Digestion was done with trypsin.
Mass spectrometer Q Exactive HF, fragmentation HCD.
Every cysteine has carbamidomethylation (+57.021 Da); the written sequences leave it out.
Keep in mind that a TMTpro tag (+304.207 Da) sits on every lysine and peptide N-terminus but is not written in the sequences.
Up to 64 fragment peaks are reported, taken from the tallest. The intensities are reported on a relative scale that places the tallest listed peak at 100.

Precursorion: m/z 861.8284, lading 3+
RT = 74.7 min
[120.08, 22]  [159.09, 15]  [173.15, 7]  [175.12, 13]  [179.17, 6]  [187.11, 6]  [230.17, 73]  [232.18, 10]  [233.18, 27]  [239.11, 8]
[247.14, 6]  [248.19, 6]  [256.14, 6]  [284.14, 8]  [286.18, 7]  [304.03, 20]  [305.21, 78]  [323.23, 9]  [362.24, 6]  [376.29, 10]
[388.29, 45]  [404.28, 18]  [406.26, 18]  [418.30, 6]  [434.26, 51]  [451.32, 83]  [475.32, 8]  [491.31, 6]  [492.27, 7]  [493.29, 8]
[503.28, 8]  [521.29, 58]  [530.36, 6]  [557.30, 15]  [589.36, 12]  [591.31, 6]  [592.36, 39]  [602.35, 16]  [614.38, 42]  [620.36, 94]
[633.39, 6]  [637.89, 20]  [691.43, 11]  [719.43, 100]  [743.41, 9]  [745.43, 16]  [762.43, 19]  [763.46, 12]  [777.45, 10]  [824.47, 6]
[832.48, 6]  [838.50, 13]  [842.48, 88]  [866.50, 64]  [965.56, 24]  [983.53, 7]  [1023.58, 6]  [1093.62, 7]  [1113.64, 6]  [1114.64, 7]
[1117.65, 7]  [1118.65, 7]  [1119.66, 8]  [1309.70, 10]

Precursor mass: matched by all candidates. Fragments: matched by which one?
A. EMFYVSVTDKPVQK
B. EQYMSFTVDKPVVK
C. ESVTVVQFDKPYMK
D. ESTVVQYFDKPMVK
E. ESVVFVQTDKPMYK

E, namely ESVVFVQTDKPMYK. The matched b and y ions number 2 for A, 2 for B, 8 for C, 3 for D and 13 for E.

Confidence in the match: 0.99
Annotated peaks: y1 (451.32) | y2 (614.38) | y3 (745.43) | y4 (842.48) | y5^2 (637.89) | b1 (434.26) | b2 (521.29) | b3 (620.36) | b4 (719.43) | b5 (866.50) | b6 (965.56) | b7 (1093.62) | b9 (1309.70) | y4-H2O (824.47) | y12-NH3^2 (1023.58) | b2-H2O (503.28) | b3-H2O (602.35) | a1 (406.26) | a2 (493.29) | a3 (592.36) | a4 (691.43) | a5 (838.50) | internal SV (187.11) | internal VF (247.14) | internal SVV (286.18) | internal KP (530.36) | internal QTDK (777.45) | immonium F (120.08) | whole tag (305.21)